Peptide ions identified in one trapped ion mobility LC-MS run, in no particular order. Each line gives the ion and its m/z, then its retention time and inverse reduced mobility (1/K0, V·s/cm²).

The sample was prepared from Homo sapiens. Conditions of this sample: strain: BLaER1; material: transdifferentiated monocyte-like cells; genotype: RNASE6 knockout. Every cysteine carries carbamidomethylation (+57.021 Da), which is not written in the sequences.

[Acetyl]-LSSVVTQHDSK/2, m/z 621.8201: 17.4 min, 1/K0 0.946
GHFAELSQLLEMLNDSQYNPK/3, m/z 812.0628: 89.2 min, 1/K0 0.950
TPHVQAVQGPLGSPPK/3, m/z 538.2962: 29.9 min, 1/K0 0.822
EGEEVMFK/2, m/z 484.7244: 26.4 min, 1/K0 0.801
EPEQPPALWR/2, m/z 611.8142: 46.7 min, 1/K0 0.893
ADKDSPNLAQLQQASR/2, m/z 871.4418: 30.3 min, 1/K0 1.046
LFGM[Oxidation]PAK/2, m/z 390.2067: 50.4 min, 1/K0 0.752
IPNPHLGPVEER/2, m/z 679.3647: 30.2 min, 1/K0 0.956
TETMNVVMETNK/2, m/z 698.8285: 32.3 min, 1/K0 0.961
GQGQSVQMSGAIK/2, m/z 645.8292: 18.1 min, 1/K0 0.932
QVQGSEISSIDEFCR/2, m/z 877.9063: 54.4 min, 1/K0 1.052
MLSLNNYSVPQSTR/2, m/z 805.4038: 54.2 min, 1/K0 1.023
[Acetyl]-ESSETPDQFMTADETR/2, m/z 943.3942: 51.0 min, 1/K0 1.074
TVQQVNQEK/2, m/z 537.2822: 4.4 min, 1/K0 0.844
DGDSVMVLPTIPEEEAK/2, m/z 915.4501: 74.4 min, 1/K0 1.098
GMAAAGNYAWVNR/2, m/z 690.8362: 44.4 min, 1/K0 0.961
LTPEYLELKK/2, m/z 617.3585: 36.6 min, 1/K0 0.940
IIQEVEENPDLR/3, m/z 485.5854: 33.6 min, 1/K0 0.761
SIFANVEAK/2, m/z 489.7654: 35.1 min, 1/K0 0.834
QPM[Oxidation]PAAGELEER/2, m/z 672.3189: 19.2 min, 1/K0 0.944
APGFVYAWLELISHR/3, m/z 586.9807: 92.4 min, 1/K0 0.821
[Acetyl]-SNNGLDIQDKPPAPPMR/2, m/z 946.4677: 52.0 min, 1/K0 1.105
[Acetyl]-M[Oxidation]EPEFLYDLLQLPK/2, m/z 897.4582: 95.3 min, 1/K0 1.190
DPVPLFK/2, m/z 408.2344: 41.5 min, 1/K0 0.755
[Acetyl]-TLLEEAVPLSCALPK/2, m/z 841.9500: 77.8 min, 1/K0 1.099
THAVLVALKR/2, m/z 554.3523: 13.9 min, 1/K0 0.909
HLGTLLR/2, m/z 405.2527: 15.7 min, 1/K0 0.778
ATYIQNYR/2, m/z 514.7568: 18.6 min, 1/K0 0.847
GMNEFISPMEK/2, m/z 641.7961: 52.7 min, 1/K0 0.923
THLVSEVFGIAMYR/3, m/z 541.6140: 73.8 min, 1/K0 0.839
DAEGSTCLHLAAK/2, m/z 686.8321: 21.4 min, 1/K0 0.970
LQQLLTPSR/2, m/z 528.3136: 30.4 min, 1/K0 0.854
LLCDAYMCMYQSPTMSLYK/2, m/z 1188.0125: 80.5 min, 1/K0 1.247
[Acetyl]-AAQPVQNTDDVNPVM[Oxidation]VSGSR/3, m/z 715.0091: 37.6 min, 1/K0 0.941
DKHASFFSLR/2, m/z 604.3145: 33.4 min, 1/K0 0.911
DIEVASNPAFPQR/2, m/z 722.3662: 49.3 min, 1/K0 0.968
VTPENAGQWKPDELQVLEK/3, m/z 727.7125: 63.4 min, 1/K0 0.897
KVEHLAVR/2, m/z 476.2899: 4.7 min, 1/K0 0.815
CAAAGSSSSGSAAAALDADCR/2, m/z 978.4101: 24.5 min, 1/K0 1.137
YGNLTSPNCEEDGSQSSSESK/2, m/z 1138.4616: 19.7 min, 1/K0 1.176
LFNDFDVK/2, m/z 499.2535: 52.4 min, 1/K0 0.828
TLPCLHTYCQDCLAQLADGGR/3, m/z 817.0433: 68.8 min, 1/K0 0.926
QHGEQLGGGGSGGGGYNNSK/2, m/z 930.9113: 6.9 min, 1/K0 1.062
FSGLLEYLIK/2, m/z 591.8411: 86.4 min, 1/K0 0.885
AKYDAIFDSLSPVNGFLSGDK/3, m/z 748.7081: 85.3 min, 1/K0 0.915
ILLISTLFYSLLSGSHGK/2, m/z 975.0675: 95.1 min, 1/K0 1.190
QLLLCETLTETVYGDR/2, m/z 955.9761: 81.3 min, 1/K0 1.138
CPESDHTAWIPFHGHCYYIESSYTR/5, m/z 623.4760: 60.8 min, 1/K0 0.893
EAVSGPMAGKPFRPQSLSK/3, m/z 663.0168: 32.5 min, 1/K0 0.870
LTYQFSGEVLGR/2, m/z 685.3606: 60.9 min, 1/K0 0.982
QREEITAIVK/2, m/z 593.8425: 21.7 min, 1/K0 0.891
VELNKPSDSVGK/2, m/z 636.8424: 12.6 min, 1/K0 0.926
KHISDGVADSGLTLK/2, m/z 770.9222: 24.8 min, 1/K0 1.036